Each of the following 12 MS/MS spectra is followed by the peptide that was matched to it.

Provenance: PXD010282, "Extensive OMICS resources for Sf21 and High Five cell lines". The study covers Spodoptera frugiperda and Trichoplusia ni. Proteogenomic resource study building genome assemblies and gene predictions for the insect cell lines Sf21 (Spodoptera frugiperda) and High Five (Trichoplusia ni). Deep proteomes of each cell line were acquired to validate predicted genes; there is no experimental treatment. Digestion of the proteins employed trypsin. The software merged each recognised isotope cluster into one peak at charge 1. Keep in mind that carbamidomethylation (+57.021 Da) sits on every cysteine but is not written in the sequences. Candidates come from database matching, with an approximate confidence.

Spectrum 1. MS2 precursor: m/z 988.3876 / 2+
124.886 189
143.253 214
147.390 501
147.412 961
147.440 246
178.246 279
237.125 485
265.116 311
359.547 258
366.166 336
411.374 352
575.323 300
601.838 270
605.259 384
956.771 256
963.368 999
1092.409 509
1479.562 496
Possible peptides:
1. TYTMGSGWEGEGDGDEER, 90%
Ion assignments: {"605.259": "y5", "963.368": "y9", "1092.409": "y10", "1479.562": "y14", "265.116": "b2", "366.166": "b3", "237.125": "a2"}

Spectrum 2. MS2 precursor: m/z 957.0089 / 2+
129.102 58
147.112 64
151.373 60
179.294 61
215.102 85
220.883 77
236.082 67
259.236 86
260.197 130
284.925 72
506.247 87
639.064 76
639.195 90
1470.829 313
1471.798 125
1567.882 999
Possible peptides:
1. VDMPPEDMLSLQLALLK, 90%
Ion assignments: {"147.112": "y1", "260.197": "y2", "1470.829": "y13", "1567.882": "y14", "215.102": "b2", "129.102": "y1-18"}

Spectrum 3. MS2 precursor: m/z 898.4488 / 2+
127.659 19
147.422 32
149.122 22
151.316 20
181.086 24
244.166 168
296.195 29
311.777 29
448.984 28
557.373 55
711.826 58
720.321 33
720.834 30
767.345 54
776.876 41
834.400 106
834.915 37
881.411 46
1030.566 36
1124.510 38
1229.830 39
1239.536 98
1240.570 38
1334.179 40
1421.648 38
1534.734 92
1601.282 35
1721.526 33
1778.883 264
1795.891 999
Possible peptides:
1. SRDRHDEIDDISLPK, 90%
Ion assignments: {"244.166": "y2", "557.373": "y5", "767.345": "b6", "1124.510": "b9", "1239.536": "b10", "720.321": "b12^2", "776.876": "b13^2", "1421.648": "b12-18", "711.826": "b12-17^2", "1534.734": "b13-18", "1795.891": "p"}

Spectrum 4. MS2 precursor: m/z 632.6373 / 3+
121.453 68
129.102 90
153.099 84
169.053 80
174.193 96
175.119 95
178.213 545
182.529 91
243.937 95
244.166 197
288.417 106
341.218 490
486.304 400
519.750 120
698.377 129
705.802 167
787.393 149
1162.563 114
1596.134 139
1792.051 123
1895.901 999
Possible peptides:
1. RAVTQCAHNCPDPTLR, 90%
Ion assignments: {"175.119": "y1", "486.304": "y4", "698.377": "y6", "787.393": "b7", "519.750": "b9^2", "705.802": "b12^2", "1895.901": "p"}

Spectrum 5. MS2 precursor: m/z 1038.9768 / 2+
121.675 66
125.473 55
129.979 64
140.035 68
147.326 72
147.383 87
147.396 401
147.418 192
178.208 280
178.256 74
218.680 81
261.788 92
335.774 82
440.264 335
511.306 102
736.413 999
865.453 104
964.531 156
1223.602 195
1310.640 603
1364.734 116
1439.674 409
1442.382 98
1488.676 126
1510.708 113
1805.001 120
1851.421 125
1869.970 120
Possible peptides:
1. TFSGSSAESGSDVEPGAAPAPR, 90%
Ion assignments: {"440.264": "y4", "511.306": "y5", "736.413": "y8", "865.453": "y9", "964.531": "y10", "1223.602": "y13", "1310.640": "y14", "1439.674": "y15", "1510.708": "y16"}

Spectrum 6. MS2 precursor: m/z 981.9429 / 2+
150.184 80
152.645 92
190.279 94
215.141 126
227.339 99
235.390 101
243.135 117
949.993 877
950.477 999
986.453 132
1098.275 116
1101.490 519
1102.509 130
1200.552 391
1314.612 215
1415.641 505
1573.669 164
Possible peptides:
1. LEM[Oxidation]SATNVDDAFSEVYR, 90%
Ion assignments: {"986.453": "y8", "1101.490": "y9", "1200.552": "y10", "1314.612": "y11", "1415.641": "y12", "243.135": "b2", "215.141": "a2"}

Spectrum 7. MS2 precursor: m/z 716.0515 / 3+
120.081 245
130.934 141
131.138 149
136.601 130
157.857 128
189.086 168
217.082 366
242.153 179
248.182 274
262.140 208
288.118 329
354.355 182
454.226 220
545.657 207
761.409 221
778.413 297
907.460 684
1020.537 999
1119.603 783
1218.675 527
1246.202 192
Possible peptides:
1. SEAALTNLQVVLEQFQLDK, 90%
Ion assignments: {"262.140": "y2", "778.413": "y6", "907.460": "y7", "454.226": "y7^2", "1020.537": "y8", "1119.603": "y9", "1218.675": "y10", "217.082": "b2", "288.118": "b3", "189.086": "a2", "120.081": "immonium F"}

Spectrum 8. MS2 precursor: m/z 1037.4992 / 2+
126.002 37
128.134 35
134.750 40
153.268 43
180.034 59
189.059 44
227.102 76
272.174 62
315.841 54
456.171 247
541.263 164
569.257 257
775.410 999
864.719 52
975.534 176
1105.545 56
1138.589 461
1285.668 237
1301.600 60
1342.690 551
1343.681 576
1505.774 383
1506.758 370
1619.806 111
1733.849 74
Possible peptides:
1. DPEGGLYGFYSIPYATAPR, 90%
Ion assignments: {"272.174": "y2", "775.410": "y7", "975.534": "y9", "1138.589": "y10", "1285.668": "y11", "1342.690": "y12", "456.171": "b5", "569.257": "b6", "541.263": "a6", "227.102": "PE internal"}

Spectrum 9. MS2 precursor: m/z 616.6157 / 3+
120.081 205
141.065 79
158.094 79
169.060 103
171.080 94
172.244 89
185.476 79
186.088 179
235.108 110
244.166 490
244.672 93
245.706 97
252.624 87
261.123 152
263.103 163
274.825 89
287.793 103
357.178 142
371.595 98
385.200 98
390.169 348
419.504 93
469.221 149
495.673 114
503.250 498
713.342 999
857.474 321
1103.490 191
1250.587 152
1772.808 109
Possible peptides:
1. ANFAGHFFNEPFYMR, 90%
Ion assignments: {"469.221": "y3", "713.342": "y5", "357.178": "y5^2", "1103.490": "y8", "1250.587": "y9", "186.088": "b2", "169.060": "b2-17", "158.094": "a2", "120.081": "immonium F"}

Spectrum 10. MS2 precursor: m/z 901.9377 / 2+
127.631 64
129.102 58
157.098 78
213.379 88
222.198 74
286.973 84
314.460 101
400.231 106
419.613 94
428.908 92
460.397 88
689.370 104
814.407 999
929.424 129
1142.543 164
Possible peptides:
1. GVGVSNFNVDPSTEPQR, 90%
Ion assignments: {"400.231": "y3", "814.407": "y7", "929.424": "y8", "1142.543": "y10", "157.098": "b2", "129.102": "a2"}

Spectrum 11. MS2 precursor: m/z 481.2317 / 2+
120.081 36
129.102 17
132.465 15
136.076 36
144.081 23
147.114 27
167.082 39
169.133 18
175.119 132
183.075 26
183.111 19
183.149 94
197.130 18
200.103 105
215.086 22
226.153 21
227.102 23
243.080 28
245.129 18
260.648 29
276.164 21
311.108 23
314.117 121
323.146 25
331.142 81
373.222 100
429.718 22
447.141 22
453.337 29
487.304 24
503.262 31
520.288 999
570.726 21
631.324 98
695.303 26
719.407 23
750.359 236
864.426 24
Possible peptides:
1. [Gln->pyro-Glu]-QMAQPFTR, 95%
Ion assignments: {"175.119": "y1", "276.164": "y2", "520.288": "y4", "260.648": "y4^2", "243.080": "b2", "314.117": "b3", "503.262": "y4-17", "631.324": "y5-17", "215.086": "a2", "200.103": "AQ internal", "245.129": "PF internal", "331.142": "MAQ internal", "120.081": "immonium F"}

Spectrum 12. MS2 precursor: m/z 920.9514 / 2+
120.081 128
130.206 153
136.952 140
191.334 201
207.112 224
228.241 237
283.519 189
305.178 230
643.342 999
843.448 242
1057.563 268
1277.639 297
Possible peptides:
1. SFLDTGYDVTVPEEIR, 90%
Ion assignments: {"643.342": "y5", "843.448": "y7", "1057.563": "y9", "1277.639": "y11", "207.112": "a2", "120.081": "immonium F"}